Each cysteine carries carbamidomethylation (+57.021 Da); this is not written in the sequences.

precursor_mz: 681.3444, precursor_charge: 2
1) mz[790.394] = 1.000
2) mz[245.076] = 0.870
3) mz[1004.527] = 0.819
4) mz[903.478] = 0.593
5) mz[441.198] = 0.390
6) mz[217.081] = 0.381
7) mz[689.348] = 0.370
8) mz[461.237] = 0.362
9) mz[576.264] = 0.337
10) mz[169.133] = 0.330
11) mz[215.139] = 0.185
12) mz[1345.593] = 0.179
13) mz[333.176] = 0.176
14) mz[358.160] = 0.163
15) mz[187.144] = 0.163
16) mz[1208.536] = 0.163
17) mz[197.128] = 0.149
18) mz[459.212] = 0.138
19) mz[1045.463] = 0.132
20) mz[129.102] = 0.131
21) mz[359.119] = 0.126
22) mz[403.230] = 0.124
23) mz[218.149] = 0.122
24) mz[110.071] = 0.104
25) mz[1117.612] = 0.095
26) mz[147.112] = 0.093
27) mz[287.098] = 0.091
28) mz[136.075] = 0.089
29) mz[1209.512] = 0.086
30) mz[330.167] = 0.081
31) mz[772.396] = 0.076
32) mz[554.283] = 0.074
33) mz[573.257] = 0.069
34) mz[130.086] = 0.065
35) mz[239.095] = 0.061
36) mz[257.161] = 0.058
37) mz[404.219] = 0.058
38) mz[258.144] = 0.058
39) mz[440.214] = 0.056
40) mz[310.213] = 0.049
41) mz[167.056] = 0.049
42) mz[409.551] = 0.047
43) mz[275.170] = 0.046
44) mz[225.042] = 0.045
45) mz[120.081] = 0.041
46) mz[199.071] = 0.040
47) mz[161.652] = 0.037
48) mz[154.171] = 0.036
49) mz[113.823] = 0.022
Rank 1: DELTITIDGADAK [0.99]
Modified residues: none
Chemical formula: C57H96N14O24
Calculated mass: 1360.6722 Da
Precursor error: +1.5 ppm
Bond coverage: 11 of 12
Neutral mass: 1360.674 Da
Residues the ladder does not order: D1-E2
Peak annotations: 129.102 is y1-18; 130.086 is y1-17; 147.112 is y1; 187.144 is internal LT-28; 197.128 is internal LT-18; 215.139 is internal LT; 217.081 is a2; 218.149 is y2; 245.076 is b2; 330.167 is a3; 333.176 is y3; 358.160 is b3; 359.119 is internal DGAD; 404.219 is y4; 441.198 is b4-18; 459.212 is b4; 461.237 is y5; 554.283 is b5-18; 576.264 is y6; 689.348 is y7; 772.396 is y8-18; 790.394 is y8; 903.478 is y9; 1004.527 is y10; 1117.612 is y11

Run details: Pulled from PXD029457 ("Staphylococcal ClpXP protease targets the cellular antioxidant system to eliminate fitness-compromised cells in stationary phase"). Organism(s): Staphylococcus aureus. Cleavage enzyme: trypsin. Data acquired on Orbitrap Fusion Lumos.